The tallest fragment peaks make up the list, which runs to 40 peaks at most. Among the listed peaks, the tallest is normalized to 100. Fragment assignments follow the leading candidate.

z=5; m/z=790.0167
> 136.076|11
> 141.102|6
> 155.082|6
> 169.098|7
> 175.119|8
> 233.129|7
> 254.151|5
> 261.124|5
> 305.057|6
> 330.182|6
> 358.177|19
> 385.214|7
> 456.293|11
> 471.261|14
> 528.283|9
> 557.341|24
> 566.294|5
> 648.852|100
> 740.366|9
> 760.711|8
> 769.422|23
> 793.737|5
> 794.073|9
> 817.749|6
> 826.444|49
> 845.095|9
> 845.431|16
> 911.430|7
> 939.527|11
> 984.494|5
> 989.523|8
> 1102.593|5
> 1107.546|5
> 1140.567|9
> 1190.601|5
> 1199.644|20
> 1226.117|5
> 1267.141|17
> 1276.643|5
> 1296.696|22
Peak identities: [(648.852, "y12++"), (826.444, "y8"), (557.341, "y5"), (769.422, "y7"), (1296.696, "y12"), (1199.644, "y11"), (358.177, "internal-PPY"), (1267.141, "b25-H2O++"), (471.261, "internal-PPYL"), (136.076, "imm. Y"), (939.527, "y9"), (456.293, "y4"), (1140.567, "b22++"), (528.283, "internal-PPYLG"), (794.073, "b23+++ isotope"), (175.119, "y1"), (760.711, "b22+++"), (169.098, "b2"), (385.214, "y7++"), (233.129, "internal-PY-CO"), (911.430, "b9"), (141.102, "a2"), (155.082, "internal-GP"), (254.151, "internal-GPV"), (261.124, "internal-PY"), (984.494, "b18++"), (793.737, "b23+++"), (1102.593, "y10"), (1107.546, "b11")]
Candidate sequences:
- APVEC(+57.02)PSLGPVPHRPPFEPGSAVATVPPYLGPDTPALR [fairly confident]
Chemical formula: C180H277N47O51S
Calculated mass: 3945.0247 Da
Error: +5.7 ppm
From protein: Atrophin-1 (ATN1, P54259)
Organism: Homo sapiens
Measured neutral mass: 3945.047 Da
Residues the ladder does not order: A1-P2, V3-G9, P10-V11, P12-E18, P19-A22, A24-V26, P32-D33, P35-L37

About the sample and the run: Organism: Homo sapiens. Recorded for this sample: strain: U2OS; material: cells; method: Q Exactive HF. Cleaved with trypsin. Note that fragmentation was by HCD.